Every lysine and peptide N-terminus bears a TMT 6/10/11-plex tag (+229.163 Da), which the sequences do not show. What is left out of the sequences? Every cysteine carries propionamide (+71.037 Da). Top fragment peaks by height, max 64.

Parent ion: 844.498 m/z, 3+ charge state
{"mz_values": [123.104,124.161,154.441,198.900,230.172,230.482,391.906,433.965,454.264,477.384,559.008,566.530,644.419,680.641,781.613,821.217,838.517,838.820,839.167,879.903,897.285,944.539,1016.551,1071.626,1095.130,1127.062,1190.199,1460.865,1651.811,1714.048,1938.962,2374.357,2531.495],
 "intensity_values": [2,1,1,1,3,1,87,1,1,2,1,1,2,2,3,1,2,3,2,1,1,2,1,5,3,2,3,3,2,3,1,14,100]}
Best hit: LTTVCPTSKPQTQGLAK
Estimated probability: 90%
Lower-ranked matches: -
Elemental formula: C103[13C]12H198N25[15N]3O32S | Calculated monoisotopic mass: 2530.4761 Da | Explained intensity: 48% | Protein: Proto-oncogene tyrosine-protein kinase Src (Src, P05480) | Organism: Mus musculus | Residues the ladder does not order: T2-V4, P6-T7, S8-K9, P10-K17
Matched peaks: 230.172 (tag ion); 644.419 (b4); 838.820 (p-17^3); 944.539 (y13^2); 1016.551 (b7); 1071.626 (y8); 1095.130 (y16^2); 1460.865 (b9); 1714.048 (y12); 2531.495 (p)

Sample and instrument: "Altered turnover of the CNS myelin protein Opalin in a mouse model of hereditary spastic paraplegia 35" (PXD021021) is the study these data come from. The sample was obtained from Mus musculus. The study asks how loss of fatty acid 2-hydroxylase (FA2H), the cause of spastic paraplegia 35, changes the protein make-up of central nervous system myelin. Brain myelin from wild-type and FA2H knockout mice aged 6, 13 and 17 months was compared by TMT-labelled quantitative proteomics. Sample details: material: brain myelin; mixed conditions: wild type and FA2H knockout at 6, 13 and 17 months. Enzymatic digestion was performed using trypsin. These spectra were measured on LTQ Orbitrap Velos. Fragment peaks have been charge-reduced to 1+ wherever their charge could be determined.